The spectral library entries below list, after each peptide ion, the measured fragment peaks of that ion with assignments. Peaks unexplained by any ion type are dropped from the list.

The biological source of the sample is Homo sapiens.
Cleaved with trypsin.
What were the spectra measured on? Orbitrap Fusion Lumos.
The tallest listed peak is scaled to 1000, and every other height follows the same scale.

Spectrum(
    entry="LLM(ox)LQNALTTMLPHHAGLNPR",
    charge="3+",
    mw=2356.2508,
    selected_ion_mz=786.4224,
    msms={101.072: (56, "immonium Q"), 175.120: (161, "y1"), 199.182: (252, "a2"), 227.177: (262, "b2"), 233.134: (131, "internal LM(ox)-CO"), 261.128: (156, "internal LM(ox)"), 272.172: (81, "y2"), 374.213: (453, "b3"), 499.771: (220, "y9++"), 556.319: (217, "y5"), 627.362: (170, "y6"), 722.877: (201, "y13++"), 764.406: (193, "y7"), 779.432: (182, "y14++"), 814.941: (109, "y15++"), 815.443: (156, "y15++ isotope"), 863.436: (131, "y16-NH3++"), 871.964: (268, "y16++"), 927.485: (91, "y17-NH3++"), 936.007: (168, "y17++"), 992.537: (198, "y18++"), 998.532: (1000, "y9"), 1111.606: (113, "y10"), 1242.662: (116, "y11"), 1343.704: (137, "y12"), 1444.752: (175, "y13")}
)
How sure: secure

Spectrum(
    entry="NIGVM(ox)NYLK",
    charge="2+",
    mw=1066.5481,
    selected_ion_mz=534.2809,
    msms={129.103: (44, "y1-H2O"), 130.087: (22, "y1-NH3"), 136.076: (15, "immonium Y"), 147.113: (47, "y1"), 200.140: (1000, "a2"), 211.109: (13, "b2-NH3"), 228.135: (166, "b2"), 260.198: (30, "y2"), 262.086: (16, "internal M(ox)N"), 268.129: (12, "b3-NH3"), 285.158: (38, "b3"), 304.134: (16, "internal GVM(ox)"), 423.263: (31, "y3"), 425.152: (20, "internal M(ox)NY"), 477.262: (32, "y8++"), 537.306: (43, "y4"), 620.343: (34, "y5-CH4SO"), 684.342: (86, "y5"), 719.408: (15, "y6-CH4SO"), 776.434: (350, "y7-CH4SO"), 783.411: (44, "y6"), 840.431: (730, "y7")}
)
How sure: secure

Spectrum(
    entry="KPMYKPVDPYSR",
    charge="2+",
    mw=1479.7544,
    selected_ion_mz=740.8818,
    msms={136.076: (59, "immonium Y"), 175.120: (54, "y1"), 226.158: (44, "b2"), 229.100: (74, "internal PM"), 292.168: (78, "internal YK"), 339.187: (155, "b3-H2O"), 357.200: (75, "b3"), 392.163: (83, "internal PMY"), 520.263: (173, "b4"), 522.271: (1000, "y4"), 648.358: (132, "b5"), 676.840: (212, "y11++"), 731.879: (137, "precursor-H2O++"), 732.379: (203, "precursor-NH3++"), 833.421: (515, "y7"), 959.504: (383, "b8"), 1124.584: (124, "y9"), 1255.610: (141, "y10"), 1352.669: (78, "y11")}
)
How sure: secure

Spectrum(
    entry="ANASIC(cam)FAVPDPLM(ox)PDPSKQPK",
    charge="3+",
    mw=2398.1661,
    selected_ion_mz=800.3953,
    msms={120.081: (60, "immonium F"), 129.103: (94, "y1-H2O"), 133.044: (85, "immonium C(cam)"), 158.093: (70, "a2"), 169.061: (134, "b2-NH3"), 186.088: (695, "b2"), 213.088: (135, "internal PD"), 219.115: (78, "internal FA"), 244.167: (381, "y2"), 257.125: (251, "b3"), 280.113: (99, "internal C(cam)F-CO"), 308.108: (239, "internal C(cam)F"), 326.148: (559, "b4-H2O"), 327.134: (132, "b4-NH3"), 344.157: (216, "b4"), 358.179: (175, "internal PLM(ox)"), 379.146: (1000, "internal C(cam)FA"), 423.228: (107, "internal PDPL"), 429.247: (71, "a5"), 439.231: (191, "b5-H2O"), 441.247: (153, "internal PSKQ"), 457.246: (68, "b5"), 478.214: (236, "internal C(cam)FAV"), 522.270: (103, "y9++"), 525.274: (63, "internal PDPSK"), 570.264: (218, "internal PDPLM(ox)"), 595.335: (196, "y11-CH4SO++"), 627.336: (541, "y11++"), 653.328: (130, "internal PDPSKQ"), 684.409: (839, "y6"), 701.375: (221, "y13-CH4SO++"), 733.377: (815, "y13++"), 782.911: (229, "y14++"), 818.424: (107, "y15++"), 896.489: (715, "y8"), 917.429: (85, "b9-NH3"), 971.992: (131, "y17++"), 1043.523: (154, "y9"), 1253.661: (358, "y11"), 1401.742: (358, "y13-CH4SO"), 1465.740: (723, "y13")}
)
How sure: secure

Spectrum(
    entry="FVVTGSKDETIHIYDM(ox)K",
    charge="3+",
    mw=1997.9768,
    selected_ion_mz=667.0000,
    msms={110.072: (147, "immonium H"), 120.081: (432, "immonium F"), 129.103: (174, "y1-H2O"), 147.113: (82, "y1"), 173.129: (64, "internal VT-CO"), 201.124: (97, "internal VT"), 219.150: (1000, "a2"), 230.151: (161, "y2-CH4SO"), 247.145: (708, "b2"), 251.152: (51, "internal IH"), 294.150: (416, "y2"), 346.218: (61, "b3"), 409.176: (71, "y3"), 411.699: (59, "y6++"), 508.243: (80, "y4-CH4SO"), 529.244: (79, "internal HIYD"), 572.243: (169, "y4"), 584.958: (164, "y15+++"), 585.295: (210, "y15+++ isotope"), 621.330: (66, "y5-CH4SO"), 685.328: (145, "y5"), 744.876: (59, "y13-CH4SO++"), 745.381: (79, "y13-CH4SO++ isotope"), 748.371: (60, "y12++"), 776.877: (150, "y13++"), 795.402: (179, "y14-CH4SO++"), 795.900: (259, "y14-CH4SO++ isotope"), 818.392: (99, "y14-H2O++"), 822.384: (139, "y6"), 827.400: (270, "y14++"), 827.900: (355, "y14++ isotope"), 844.934: (205, "b15-NH3++"), 853.432: (71, "b15++"), 853.935: (136, "b15++ isotope"), 868.433: (113, "y15-NH3++"), 876.934: (322, "y15++"), 1177.599: (59, "b11")}
)
How sure: secure